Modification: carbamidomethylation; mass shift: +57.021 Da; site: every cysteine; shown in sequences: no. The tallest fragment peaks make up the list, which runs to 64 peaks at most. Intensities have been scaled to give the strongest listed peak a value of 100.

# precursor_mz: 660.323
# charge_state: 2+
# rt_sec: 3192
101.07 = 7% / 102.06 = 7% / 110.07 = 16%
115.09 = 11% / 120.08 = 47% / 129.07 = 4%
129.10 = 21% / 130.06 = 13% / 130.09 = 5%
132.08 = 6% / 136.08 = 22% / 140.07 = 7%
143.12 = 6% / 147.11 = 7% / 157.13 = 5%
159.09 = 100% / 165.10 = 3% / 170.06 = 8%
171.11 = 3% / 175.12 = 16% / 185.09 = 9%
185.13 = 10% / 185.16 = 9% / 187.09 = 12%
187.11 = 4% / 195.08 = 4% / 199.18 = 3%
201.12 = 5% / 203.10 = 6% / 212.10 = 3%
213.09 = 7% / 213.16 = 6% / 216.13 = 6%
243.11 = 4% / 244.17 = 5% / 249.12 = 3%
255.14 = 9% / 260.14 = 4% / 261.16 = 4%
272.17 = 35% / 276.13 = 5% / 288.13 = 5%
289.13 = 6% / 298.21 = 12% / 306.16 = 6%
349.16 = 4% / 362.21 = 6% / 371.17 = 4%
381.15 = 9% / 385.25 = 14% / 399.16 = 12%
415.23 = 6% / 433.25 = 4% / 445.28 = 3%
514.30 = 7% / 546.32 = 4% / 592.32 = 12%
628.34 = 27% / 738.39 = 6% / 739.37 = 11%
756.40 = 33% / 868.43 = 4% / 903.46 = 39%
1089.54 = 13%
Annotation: 175.12 (y1) | 272.17 (y2) | 385.25 (y3) | 514.30 (y4) | 628.34 (y5) | 756.40 (y6) | 903.46 (y7) | 1089.54 (y8) | 255.14 (y2-NH3) | 306.16 (y5-NH3++) | 738.39 (y6-H2O) | 739.37 (y6-NH3) | 213.09 (b2-H2O) | 399.16 (b3-H2O) | 102.06 (a1) | 203.10 (a2) | 243.11 (internal QN) | 260.14 (internal TW-CO) | 276.13 (internal FQ) | 288.13 (internal TW) | 101.07 (imm Q) | 120.08 (imm F) | 159.09 (imm W)
Candidate peptides:
  ETWFQNELPR (almost certain, 99%)
Modifications: none | Molecular formula: C60H86N16O18 | Calculated mass: 1318.6306 Da | Backbone bonds with an ion: 8 of 9 | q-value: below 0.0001 | Protein match: Glutathione S-transferase (PTTT1_LOCUS40471, A0A8J9XAF6) | Order not fixed by the main ion series: E1-T2

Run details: Sample origin: Phaeodactylum tricornutum. Digestion enzyme: trypsin. Spectra from Q Exactive Plus.